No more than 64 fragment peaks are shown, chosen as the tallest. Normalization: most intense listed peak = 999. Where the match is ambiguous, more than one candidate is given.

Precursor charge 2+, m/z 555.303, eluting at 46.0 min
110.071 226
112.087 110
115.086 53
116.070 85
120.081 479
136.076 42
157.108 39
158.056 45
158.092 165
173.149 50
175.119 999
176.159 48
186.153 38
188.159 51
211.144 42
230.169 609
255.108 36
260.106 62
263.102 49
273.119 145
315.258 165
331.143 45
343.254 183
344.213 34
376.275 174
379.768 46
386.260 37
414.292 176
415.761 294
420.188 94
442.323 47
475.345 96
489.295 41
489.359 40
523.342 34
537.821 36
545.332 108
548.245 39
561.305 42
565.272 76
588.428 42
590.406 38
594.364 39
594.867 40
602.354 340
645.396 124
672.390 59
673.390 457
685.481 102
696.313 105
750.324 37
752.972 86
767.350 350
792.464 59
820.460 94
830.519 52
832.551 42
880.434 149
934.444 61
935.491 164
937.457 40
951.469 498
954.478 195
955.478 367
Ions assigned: 175.119 (y1 +R), 565.272 (y5), 696.313 (y6 +M), 767.350 (y7 +A), 343.254 (b1 +(+229.16)-I), 414.292 (b2 +A), 545.332 (b3 +M), 602.354 (b4 +G), 673.390 (b5 +A), 820.460 (b6 +F), 935.491 (b7 +D), 157.108 (y1-H2O), 158.092 (y1-NH3), 273.119 (y2-NH3), 420.188 (y3-NH3), 548.245 (y5-NH3), 750.324 (y7-NH3), 315.258 (a1), 645.396 (a5), 792.464 (a6), 260.106 (int AMG), 263.102 (int FD), 331.143 (int AMGA), 112.087 (immonium R-NH3), 120.081 (immonium F), 230.169 (tag ion)
Proposed peptide: (+229.16)-IAMGAFDR [99%]
Modifications: a TMT 6/10/11-plex tag on the N-terminus; Formula: C46[13C]4H81N12[15N]O13S; Calculated mass: 1108.5902 Da; Matched intensity: 60%; Bond coverage: 7 of 7; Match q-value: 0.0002; Source protein: Medium-chain specific acyl-CoA dehydrogenase, mitochondrial (Acadm, P45952); Residues: 272-279; Taxon: Mus musculus; Residues the ladder does not order: none

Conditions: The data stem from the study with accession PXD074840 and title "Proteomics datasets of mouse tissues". Taxon: Mus musculus. Tissue lysis in RIPA, acetone precipitation, trypsin digestion, TMT11plex labelling, ZIC-HILIC glycopeptide enrichment; Vanquish Neo nanoLC, Orbitrap Exploris 240, DDA stepped HCD. Conditions of this sample: strain: C57BL/6N; sex: male and female mixed in TMT set. Digestion enzyme: trypsin. The fragmentation method was HCD, and the measurements were made on Orbitrap Exploris 240.